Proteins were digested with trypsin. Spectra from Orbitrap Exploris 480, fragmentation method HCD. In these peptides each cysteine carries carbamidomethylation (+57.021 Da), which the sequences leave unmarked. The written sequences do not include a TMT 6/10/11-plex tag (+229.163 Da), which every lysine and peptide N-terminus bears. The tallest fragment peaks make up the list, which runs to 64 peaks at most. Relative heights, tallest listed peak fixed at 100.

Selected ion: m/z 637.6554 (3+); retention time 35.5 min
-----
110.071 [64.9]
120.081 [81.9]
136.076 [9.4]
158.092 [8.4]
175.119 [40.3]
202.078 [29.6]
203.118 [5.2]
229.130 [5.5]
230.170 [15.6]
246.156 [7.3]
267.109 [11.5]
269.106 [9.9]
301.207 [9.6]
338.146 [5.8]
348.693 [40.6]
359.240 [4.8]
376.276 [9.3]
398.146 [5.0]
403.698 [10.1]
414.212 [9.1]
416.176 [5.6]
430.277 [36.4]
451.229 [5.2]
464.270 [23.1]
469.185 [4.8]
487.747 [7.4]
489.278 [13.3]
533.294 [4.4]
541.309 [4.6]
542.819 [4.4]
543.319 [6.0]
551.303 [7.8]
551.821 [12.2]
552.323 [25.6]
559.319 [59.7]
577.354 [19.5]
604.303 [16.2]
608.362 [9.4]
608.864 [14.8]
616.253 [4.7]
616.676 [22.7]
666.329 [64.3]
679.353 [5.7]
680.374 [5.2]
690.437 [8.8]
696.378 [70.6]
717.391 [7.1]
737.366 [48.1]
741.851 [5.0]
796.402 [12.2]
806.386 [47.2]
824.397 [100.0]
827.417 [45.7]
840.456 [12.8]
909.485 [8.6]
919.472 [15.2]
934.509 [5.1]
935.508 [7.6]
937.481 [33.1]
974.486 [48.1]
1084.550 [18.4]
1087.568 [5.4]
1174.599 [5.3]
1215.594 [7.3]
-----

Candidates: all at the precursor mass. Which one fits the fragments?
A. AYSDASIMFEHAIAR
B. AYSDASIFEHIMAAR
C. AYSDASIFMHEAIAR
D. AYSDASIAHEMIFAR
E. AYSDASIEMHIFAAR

AYSDASIFMHEAIAR (C).

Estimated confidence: 90%
Peak labels:
- b6, 824.397
- F immonium, 120.081
- y6, 696.378
- H immonium, 110.071
- b4, 666.329
- y5, 559.319
- b5, 737.366
- y8, 974.486
- b6-H2O, 806.386
- y7, 827.417
- y6++, 348.693
- y1, 175.119
- y4, 430.277
- b7, 937.481
- b2, 464.270
- b8, 1084.550
- cleaved tag, 230.170
- b7-H2O, 919.472
- a6, 796.402
- HE internal, 267.109
- MH internal, 269.106
- b1, 301.207
- Y immonium, 136.076
- y7++, 414.212
- a7, 909.485
- y1-NH3, 158.092
- b3, 551.303
- y8++, 487.747
- b9, 1215.594
- y2, 246.156
- HEA internal, 338.146
- y6-NH3, 679.353
- FMH internal, 416.176
- y2-NH3, 229.130
- y9, 1087.568
- y10, 1174.599
- HEAI internal, 451.229
- MHE internal, 398.146
- y3, 359.240
- MHEA internal, 469.185
- y5-H2O, 541.309
- b3-H2O, 533.294